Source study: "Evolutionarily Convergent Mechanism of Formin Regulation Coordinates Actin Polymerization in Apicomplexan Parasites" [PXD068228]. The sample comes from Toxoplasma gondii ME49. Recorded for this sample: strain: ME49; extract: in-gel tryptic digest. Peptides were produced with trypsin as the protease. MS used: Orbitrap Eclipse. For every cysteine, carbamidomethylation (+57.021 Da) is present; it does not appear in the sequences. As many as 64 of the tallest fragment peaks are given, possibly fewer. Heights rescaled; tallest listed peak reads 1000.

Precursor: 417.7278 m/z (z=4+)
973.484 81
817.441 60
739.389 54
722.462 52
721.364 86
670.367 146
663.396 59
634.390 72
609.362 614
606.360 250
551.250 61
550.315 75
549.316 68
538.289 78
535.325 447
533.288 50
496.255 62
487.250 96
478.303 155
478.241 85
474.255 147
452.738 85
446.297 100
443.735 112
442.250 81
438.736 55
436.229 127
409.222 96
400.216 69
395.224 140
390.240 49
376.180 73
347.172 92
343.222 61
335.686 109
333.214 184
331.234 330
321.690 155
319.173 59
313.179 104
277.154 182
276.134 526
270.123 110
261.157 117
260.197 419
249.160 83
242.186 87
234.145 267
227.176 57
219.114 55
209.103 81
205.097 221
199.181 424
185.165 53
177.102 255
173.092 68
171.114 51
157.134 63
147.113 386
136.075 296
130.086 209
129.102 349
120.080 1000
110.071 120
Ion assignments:
147.113 y(1)
260.197 y(2)
331.234 y(3)
478.303 y(4)
535.325 y(5)
606.360 y(6)
242.186 b(2)
670.367 b(6)
335.686 b(6) 2+
817.441 b(7)
409.222 b(7) 2+
452.738 b(8) 2+
496.255 b(9) 2+
129.102 y(1)-H2O
130.086 y(1)-NH3
400.216 b(7)-H2O 2+
443.735 b(8)-H2O 2+
973.484 b(9)-H2O
487.250 b(9)-H2O 2+
177.102 internal GF-CO
205.097 internal GF
209.103 internal AH
219.114 internal FA
276.134 internal AGF
347.172 internal AAGF
110.071 immonium H
120.080 immonium F
136.075 immonium Y
Candidate sequences: {"KLAHGYFSSAAGFALK": "very strong, 99%"}
Chemical formula: C79H118N20O20 | Calculated monoisotopic mass: 1666.8831 Da | Share of listed intensity explained: 60% | Bond coverage: 11 of 15 | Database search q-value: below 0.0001 | From protein: Rhoptry neck protein RON3 (RON3, S8EX30) | Position in protein: 582-597 | Species: Toxoplasma gondii | Precursor neutral mass: 1666.882 Da